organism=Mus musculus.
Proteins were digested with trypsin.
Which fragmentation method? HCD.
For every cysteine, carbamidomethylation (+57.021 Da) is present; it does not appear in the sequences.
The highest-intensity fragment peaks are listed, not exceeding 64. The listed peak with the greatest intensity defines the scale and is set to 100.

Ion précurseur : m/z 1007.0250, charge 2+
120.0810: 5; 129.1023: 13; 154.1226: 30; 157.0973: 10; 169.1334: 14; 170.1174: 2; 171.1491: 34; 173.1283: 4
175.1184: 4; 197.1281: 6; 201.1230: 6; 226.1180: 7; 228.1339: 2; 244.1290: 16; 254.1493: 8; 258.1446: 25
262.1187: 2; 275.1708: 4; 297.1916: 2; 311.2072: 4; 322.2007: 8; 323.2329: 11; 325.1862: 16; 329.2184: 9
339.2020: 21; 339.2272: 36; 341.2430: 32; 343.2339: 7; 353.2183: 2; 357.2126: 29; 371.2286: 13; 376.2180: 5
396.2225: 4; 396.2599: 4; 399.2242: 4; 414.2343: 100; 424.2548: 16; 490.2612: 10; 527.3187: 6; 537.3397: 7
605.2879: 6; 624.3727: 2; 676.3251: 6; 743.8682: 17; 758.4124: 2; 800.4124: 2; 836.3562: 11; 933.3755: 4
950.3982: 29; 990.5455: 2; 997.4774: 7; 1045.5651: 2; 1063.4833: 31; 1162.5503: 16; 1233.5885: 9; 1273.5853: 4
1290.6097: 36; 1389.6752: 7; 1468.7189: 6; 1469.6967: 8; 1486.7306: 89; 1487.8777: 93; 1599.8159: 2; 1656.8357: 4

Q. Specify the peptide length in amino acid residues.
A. The peptide is 20 residues long.

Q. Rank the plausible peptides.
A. (+43.01)-ISLGLPVGAVINCADNTGAK (0.85)

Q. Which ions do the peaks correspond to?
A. 129.1023 [a1] | 157.0973 [b1] | 169.1334 [int PV-CO] | 197.1281 [int PV] | 201.1230 [y2-NH3] | 226.1180 [b2-H2O] | 228.1339 [int IN] | 244.1290 [b2] | 254.1493 [int PVG] | 258.1446 [y3-NH3] | 275.1708 [y3] | 325.1862 [int PVGA] | 329.2184 [a3] | 339.2020 [b3-H2O] | 357.2126 [b3] | 371.2286 [int SLGL] | 376.2180 [y4] | 396.2225 [b4-H2O] | 414.2343 [b4] | 424.2548 [int PVGAV] | 490.2612 [y5] | 527.3187 [b5] | 537.3397 [int PVGAVI] | 605.2879 [y6] | 624.3727 [b6] | 676.3251 [y7] | 743.8682 [y15²⁺] | 800.4124 [y16²⁺] | 836.3562 [y8] | 933.3755 [y9-NH3] | 950.3982 [y9] | 1063.4833 [y10] | 1162.5503 [y11] | 1233.5885 [y12] | 1273.5853 [y13-NH3] | 1290.6097 [y13] | 1389.6752 [y14] | 1468.7189 [y15-H2O] | 1469.6967 [y15-NH3] | 1486.7306 [y15] | 1599.8159 [y16] | 1656.8357 [y17]

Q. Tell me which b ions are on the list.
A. b1, b2, b3, b4, b5 and b6.

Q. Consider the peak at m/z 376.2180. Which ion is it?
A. Peak m/z 376.2180 -> y4: the last 4 residues (TGAK), charge 1+.

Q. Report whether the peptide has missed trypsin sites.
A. No.

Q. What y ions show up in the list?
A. y3, y4, y5, y6, y7, y8, y9, y10, y11, y12, y13, y14, y15, y16 and y17.